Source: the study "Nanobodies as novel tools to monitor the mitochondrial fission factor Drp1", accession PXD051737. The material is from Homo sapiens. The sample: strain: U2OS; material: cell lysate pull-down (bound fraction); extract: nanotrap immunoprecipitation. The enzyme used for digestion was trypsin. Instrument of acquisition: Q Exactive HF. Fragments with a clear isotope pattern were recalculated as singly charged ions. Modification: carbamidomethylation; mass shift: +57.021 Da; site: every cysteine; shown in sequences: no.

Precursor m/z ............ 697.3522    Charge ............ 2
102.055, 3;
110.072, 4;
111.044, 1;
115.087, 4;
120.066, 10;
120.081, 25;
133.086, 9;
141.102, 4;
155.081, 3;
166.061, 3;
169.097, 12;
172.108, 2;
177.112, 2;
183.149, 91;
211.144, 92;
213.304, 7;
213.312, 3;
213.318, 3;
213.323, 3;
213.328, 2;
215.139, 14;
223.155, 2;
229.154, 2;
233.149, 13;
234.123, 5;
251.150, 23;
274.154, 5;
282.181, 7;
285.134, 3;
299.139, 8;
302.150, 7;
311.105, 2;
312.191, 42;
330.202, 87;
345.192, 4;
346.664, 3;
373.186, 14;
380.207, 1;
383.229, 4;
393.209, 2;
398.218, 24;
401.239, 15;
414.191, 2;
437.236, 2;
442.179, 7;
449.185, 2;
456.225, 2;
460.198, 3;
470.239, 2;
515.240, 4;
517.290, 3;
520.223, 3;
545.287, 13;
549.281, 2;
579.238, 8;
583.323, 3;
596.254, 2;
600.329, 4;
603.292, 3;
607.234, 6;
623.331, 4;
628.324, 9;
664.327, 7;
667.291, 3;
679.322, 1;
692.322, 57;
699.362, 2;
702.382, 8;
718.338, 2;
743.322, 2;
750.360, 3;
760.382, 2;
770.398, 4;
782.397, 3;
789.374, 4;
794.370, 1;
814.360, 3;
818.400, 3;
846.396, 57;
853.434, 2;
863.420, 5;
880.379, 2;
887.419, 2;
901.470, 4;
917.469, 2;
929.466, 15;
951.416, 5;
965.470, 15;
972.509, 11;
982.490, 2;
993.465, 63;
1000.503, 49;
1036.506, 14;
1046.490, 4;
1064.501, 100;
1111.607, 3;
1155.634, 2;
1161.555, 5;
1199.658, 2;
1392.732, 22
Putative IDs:
- LHFFM[+15.9949]PGFAPLT, 0.99
Molecular formula: C69H96N14O15S
Theoretical neutral mass: 1392.6900 Da
Mass error: -0.1 ppm
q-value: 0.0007
Neutral mass: 1392.690 Da
Termini: one end was not made by the enzyme
Order not fixed by the main ion series: L1-H2
Interpreted peaks:
  102.06 y(1)-H2O
  110.07 immonium H
  120.07 y(1)
  120.08 immonium F
  141.10 internal-AP-CO
  155.08 internal-PG
  169.10 internal-AP
  183.15 internal-PL-CO
  211.14 internal-PL
  215.14 y(2)-H2O
  223.16 a(2)
  233.15 y(2)
  251.15 b(2)
  282.18 internal-APL
  285.13 internal-HF
  302.15 internal-PGF
  312.19 y(3)-H2O
  330.20 y(3)
  373.19 internal-PGFA
  380.21 b(3)-H2O
  383.23 y(4)-H2O
  398.22 b(3)
  401.24 y(4)
  442.18 internal-FFM[+15.9949]
  449.19 internal-FM[+15.9949]PG
  470.24 internal-PGFAP
  517.29 a(4)
  545.29 b(4)
  579.24 internal-HFFM[+15.9949]
  583.32 internal-PGFAPL
  628.32 b(5)-CH4SO
  664.33 a(5)
  692.32 b(5)
  702.38 y(7)
  782.40 b(7)-CH4SO
  789.37 b(6)
  818.40 a(7)
  846.40 b(7)
  929.47 b(8)-CH4SO
  965.47 a(8)
  993.47 b(8)
  1000.50 b(9)-CH4SO
  1036.51 a(9)
  1046.49 b(9)-H2O
  1064.50 b(9)
  1161.56 b(10)